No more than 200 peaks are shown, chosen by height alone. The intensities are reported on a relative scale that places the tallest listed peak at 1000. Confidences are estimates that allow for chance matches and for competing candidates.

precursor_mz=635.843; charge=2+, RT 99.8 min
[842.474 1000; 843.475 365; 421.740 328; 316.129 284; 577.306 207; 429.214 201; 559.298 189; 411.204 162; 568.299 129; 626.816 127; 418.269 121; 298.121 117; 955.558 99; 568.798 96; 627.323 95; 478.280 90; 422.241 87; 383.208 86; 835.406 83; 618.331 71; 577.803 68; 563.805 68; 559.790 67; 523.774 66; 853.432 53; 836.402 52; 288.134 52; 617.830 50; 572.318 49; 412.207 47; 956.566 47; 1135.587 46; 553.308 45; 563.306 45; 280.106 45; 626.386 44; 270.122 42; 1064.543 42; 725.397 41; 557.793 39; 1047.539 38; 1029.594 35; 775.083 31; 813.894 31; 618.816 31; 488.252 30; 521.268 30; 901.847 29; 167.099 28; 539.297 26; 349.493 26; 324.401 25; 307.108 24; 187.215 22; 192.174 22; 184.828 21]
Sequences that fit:
* EWIPNNVKTAV (fairly confident)
Formula: C58H91N15O17 | Backbone bonds with an ion: 4 of 10 | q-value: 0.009 | Precursor neutral mass: 1269.671 Da
Explained peaks:
842.47: y(8)
843.48: y(8) isotope
421.74: y(8)++
316.13: b(2)
577.31: b(10)++
429.21: b(3)
411.20: b(3)-H2O
568.30: b(10)-H2O++
418.27: y(4)
298.12: b(2)-H2O
955.56: y(9)
568.80: b(10)-H2O++ isotope
478.28: y(9)++
422.24: y(8)++ isotope
835.41: b(7)-H2O
577.80: b(10)++ isotope
836.40: b(7)-H2O isotope
288.13: a(2)
412.21: b(3)-H2O isotope
956.57: y(9) isotope
1135.59: b(10)-H2O
553.31: internal PNNVK

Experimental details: The sample is from Homo sapiens. Sample details: material: peripheral blood mononuclear cells; clinical group: acute myeloid leukemia; extract: HLA-bound peptides (immunoprecipitation). Protease: none. Fragmentation mode: CID.